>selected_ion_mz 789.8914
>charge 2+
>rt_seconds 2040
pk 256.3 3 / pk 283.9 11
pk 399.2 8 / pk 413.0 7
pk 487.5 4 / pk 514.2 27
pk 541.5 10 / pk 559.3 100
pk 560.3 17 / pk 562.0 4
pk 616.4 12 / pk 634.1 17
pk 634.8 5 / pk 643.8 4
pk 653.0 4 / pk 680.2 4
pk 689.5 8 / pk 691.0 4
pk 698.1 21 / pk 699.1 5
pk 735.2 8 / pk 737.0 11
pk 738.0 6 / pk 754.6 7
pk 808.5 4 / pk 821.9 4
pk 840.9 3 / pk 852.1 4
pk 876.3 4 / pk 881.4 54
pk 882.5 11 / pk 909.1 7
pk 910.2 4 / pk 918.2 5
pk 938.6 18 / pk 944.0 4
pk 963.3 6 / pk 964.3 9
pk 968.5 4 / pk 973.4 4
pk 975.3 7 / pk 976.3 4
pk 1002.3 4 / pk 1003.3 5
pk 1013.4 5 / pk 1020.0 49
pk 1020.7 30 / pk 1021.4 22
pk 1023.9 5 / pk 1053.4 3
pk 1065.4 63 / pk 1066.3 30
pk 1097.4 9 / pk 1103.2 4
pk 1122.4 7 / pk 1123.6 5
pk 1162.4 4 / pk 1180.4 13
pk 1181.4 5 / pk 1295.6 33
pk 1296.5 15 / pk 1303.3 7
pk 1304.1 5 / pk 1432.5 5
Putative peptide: [Carbamidomethyl]-ILDDPSPPQPGEEK
Assignment confidence: 70%
Matched peaks:
256.3,a2
283.9,b2
399.2,b3
514.2,b4
559.3,y5
560.3,y5 iso1
680.2,b6-H2O
698.1,b6
699.1,b6 iso1
881.4,y8
882.5,y8 iso1
968.5,y9
1020.7,b9
1065.4,y10
1066.3,y10 iso1
1162.4,y11-H2O
1180.4,y11
1181.4,y11 iso1
1295.6,y12
1296.5,y12 iso1
1432.5,b13

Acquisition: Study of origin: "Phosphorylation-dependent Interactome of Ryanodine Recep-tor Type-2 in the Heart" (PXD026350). The sample material stems from Mus musculus. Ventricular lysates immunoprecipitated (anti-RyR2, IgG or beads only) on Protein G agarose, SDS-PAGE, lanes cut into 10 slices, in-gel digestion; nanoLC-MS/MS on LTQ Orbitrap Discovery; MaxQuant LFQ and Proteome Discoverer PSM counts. Sample conditions: material: heart ventricle lysate. The proteins were cleaved with trypsin. The instrument in this experiment was LTQ Orbitrap Discovery; ions were fragmented by CID. Fragment masses are of low resolution, good to about 0.5 m/z.